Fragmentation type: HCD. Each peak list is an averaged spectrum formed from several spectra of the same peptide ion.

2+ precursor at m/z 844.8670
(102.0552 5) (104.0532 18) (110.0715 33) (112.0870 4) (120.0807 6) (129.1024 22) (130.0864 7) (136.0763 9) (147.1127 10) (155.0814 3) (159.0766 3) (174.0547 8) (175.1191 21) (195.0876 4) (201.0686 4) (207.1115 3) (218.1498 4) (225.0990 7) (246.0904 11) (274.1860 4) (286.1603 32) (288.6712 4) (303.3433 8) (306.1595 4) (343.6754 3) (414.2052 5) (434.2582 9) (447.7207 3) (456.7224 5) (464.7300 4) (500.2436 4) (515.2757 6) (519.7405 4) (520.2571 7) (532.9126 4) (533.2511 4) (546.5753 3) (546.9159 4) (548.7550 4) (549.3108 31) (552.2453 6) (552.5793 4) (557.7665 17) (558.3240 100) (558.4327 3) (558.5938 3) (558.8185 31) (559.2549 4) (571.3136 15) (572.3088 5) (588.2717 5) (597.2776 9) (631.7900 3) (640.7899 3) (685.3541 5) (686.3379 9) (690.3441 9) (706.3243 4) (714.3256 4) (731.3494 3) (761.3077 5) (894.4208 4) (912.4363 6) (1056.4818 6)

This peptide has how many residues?
14 residues in total.

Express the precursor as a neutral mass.
The m/z less the proton mass (1.00728), all multiplied by 2, is 1687.719 Da.

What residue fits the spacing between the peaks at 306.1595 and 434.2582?
Spacing 128.0987 -> lysine (K), residue mass 128.0950.

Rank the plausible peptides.
M[Oxidation]NFSHGSPEDHKMR [99%]

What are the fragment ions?
102.06 imm(E); 104.05 imm(M); 110.07 imm(H); 112.09 imm(R-NH3); 120.08 imm(F); 175.12 y1; 306.16 y2; 434.26 y3; 447.72 y7-H2O 2+; 456.72 y7 2+; 500.24 y8 2+; 519.74 y9-H2O 2+; 571.31 y4; 572.31 y4 isotope; 588.27 y10-H2O 2+; 597.28 y10 2+; 631.79 y11-H2O 2+; 640.79 y11 2+; 686.34 y5; 714.33 y12 2+; 894.42 y7-H2O; 912.44 y7; 1056.48 y9

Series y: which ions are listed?
y1, y2, y3, y4, y5, y7, y8, y9, y10, y11 and y12.